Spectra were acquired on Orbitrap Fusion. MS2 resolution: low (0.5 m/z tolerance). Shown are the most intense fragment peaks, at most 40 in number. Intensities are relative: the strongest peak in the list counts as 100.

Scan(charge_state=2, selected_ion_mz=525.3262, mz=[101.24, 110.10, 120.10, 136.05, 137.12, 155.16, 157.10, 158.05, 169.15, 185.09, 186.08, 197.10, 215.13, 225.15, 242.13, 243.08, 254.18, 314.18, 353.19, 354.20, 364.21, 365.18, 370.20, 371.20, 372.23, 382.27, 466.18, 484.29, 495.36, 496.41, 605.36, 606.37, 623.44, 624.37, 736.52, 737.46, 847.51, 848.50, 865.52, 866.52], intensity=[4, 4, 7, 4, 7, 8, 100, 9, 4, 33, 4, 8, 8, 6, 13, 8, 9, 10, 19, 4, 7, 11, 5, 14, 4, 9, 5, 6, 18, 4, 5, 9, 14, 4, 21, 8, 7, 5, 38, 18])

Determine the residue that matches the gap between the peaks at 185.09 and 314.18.
Peak-to-peak difference 129.09; matches glutamate (E), residue mass 129.04.

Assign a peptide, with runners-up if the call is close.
{"AIELQLQVK[Label:13C(6)15N(2)]": "secure, 99%"}

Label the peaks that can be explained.
137.12 → y_1-18
155.16 → y_1
157.10 → a_2
185.09 → b_2
254.18 → y_2
314.18 → b_3
364.21 → y_3-18
365.18 → y_3-17
382.27 → y_3
495.36 → y_4
496.41 → y_4 M+1
605.36 → y_5-18
606.37 → y_5-17
623.44 → y_5
624.37 → y_5 M+1
736.52 → y_6
737.46 → y_6 M+1
847.51 → y_7-18
865.52 → y_7
866.52 → y_7 M+1

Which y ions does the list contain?
y1, y2, y3, y4, y5, y6 and y7.

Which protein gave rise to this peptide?
RNA polymerase II-associated protein 3 (RPAP3, Q9H6T3), residues 7 to 15.

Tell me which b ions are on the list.
b2 and b3.

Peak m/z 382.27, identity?
m/z 382.27 is labelled y_3, which refers to the last 3 residues (QVK), charge 1+.